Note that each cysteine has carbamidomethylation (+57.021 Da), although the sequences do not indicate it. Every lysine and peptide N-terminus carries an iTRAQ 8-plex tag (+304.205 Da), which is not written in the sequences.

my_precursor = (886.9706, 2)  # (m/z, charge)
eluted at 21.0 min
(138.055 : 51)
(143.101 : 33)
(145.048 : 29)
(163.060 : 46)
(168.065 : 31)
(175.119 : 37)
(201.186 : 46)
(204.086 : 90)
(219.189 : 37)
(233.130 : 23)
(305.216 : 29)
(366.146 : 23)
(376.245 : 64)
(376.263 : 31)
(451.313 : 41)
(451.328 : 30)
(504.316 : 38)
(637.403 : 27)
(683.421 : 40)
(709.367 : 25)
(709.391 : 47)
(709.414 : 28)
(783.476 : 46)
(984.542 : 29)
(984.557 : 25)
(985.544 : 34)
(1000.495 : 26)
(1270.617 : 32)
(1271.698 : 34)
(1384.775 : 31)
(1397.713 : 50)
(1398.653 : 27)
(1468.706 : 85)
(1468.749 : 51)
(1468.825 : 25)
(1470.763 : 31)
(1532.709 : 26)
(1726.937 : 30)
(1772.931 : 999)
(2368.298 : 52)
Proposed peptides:
1. AGAGSATLSMAYAAAR (0.60)
Observed mass: 1771.927 Da
Ions assigned: y1 (175.119), b1 (376.245), b3 (504.316), precursor (1772.931)

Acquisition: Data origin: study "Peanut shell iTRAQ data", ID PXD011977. The sample was prepared from Arachis hypogaea. Experimental condition: run type: fraction series; material: shell; extract: high-pH reversed-phase peptide fraction; itraq channels: mixed treatment conditions. Digestion was done with trypsin. Source instrument: TripleTOF 5600.